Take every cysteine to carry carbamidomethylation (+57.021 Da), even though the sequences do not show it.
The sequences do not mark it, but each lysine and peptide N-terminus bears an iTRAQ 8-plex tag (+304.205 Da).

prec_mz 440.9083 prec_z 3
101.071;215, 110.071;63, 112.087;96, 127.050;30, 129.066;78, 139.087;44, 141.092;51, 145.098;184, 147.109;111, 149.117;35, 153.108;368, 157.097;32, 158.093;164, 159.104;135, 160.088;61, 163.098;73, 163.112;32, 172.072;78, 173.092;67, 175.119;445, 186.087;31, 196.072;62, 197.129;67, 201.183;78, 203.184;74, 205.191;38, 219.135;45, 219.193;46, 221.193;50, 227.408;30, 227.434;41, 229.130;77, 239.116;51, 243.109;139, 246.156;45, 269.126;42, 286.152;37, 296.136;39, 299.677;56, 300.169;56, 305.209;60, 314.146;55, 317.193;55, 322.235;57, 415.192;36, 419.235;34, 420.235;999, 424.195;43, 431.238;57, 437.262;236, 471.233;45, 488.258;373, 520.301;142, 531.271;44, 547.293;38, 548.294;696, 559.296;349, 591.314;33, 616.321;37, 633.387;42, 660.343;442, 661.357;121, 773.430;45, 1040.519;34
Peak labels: {"175.119": "y1+ +R", "246.156": "y2+ +A", "317.193": "y3+ +A", "431.238": "y4+ +N", "488.258": "y5+ +G", "559.296": "y6+ +A", "660.343": "y7+ +T", "773.430": "y8+ +I", "548.294": "b2+ +DQ", "158.093": "y1-NH3+", "229.130": "y2-NH3+", "300.169": "y3-NH3+", "471.233": "y5-NH3+", "531.271": "b2-NH3+", "520.301": "a2+", "633.387": "a3+", "129.066": "AG internal", "145.098": "TA-CO internal", "172.072": "GN internal", "173.092": "TA internal", "186.087": "NA internal", "243.109": "AGN internal", "314.146": "AGNA internal", "101.071": "imm. Q", "112.087": "imm. R-NH3"}
Match: DQITAGNAAR [confident]
Matched intensity: 53%
Backbone bonds with an ion: 8 of 9
Measured neutral mass: 1319.703 Da
Order taken from the database: D1-Q2

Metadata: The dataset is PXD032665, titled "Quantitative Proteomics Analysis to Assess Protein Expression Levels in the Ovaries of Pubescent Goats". Material from Capra hircus was analysed. Recorded for this sample: strain: Anhui white goat; material: ovary; itraq mix: prepubertal and pubertal ovaries. Protein cleavage by trypsin. The experiment used Q Exactive HF as its mass spectrometer.